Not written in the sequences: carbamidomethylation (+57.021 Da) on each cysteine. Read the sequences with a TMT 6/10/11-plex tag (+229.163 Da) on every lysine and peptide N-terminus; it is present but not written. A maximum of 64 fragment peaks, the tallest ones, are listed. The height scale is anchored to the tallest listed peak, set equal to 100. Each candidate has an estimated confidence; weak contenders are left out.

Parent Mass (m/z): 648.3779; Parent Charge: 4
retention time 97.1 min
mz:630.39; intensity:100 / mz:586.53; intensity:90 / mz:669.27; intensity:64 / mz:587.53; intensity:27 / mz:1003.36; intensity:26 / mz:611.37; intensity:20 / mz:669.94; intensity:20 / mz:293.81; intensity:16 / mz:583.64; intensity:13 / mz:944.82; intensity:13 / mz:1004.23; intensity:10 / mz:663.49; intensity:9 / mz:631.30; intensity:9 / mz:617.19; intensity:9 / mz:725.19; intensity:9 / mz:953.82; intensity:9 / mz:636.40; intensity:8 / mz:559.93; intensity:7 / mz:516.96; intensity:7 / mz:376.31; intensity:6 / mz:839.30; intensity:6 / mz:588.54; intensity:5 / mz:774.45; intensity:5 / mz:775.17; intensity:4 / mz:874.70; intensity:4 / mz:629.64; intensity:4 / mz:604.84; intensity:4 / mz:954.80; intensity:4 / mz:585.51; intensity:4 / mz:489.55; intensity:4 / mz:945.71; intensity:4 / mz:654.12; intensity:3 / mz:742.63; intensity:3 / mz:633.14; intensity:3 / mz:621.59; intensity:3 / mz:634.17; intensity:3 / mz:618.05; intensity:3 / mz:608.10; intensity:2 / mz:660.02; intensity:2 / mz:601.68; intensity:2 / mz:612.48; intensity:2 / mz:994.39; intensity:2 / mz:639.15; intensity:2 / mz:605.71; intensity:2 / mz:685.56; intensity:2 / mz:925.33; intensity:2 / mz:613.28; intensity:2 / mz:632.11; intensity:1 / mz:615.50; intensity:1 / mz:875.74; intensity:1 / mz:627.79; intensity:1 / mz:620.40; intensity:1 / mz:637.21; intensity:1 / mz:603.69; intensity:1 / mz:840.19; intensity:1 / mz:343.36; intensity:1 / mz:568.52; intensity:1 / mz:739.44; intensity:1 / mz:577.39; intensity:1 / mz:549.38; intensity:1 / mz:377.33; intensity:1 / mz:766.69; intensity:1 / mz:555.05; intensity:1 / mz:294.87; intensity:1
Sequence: ADLVHQELAEIVEATGVPIK
Match confidence: near certain
Modified residues: only the fixed ones
Formula: C111[13C]8H198N26[15N]2O35
Calculated mass: 2589.4783 Da
Mass error: +1.6 ppm
Intensity explained: 35%
Cleavages seen: 8 of 19
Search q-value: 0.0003
Protein match: Deoxyribose-phosphate aldolase (deoC, Q5N4L8)
Measured neutral mass: 2589.482 Da
Peak annotations: [(293.81, "y3(2+)"), (376.31, "y1"), (377.33, "y1 M+1"), (489.55, "y2"), (586.53, "y3"), (587.53, "y3 M+1"), (725.19, "b11(2+)"), (742.63, "y5"), (774.45, "b12(2+)"), (874.70, "b14(2+)"), (953.82, "b16(2+)"), (1003.36, "b17(2+)")]

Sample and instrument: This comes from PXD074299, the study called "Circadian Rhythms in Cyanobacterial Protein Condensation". The biological source of the sample is Synechococcus elongatus PCC 7942 = FACHB-805. Experimental condition: strain: PCC 7942; time: dawn; extract: insoluble pellet fraction. Digestion enzyme: trypsin. Acquisition details: instrument Orbitrap Fusion Lumos, fragmentation CID. Fragment m/z values are accurate only to about 0.5.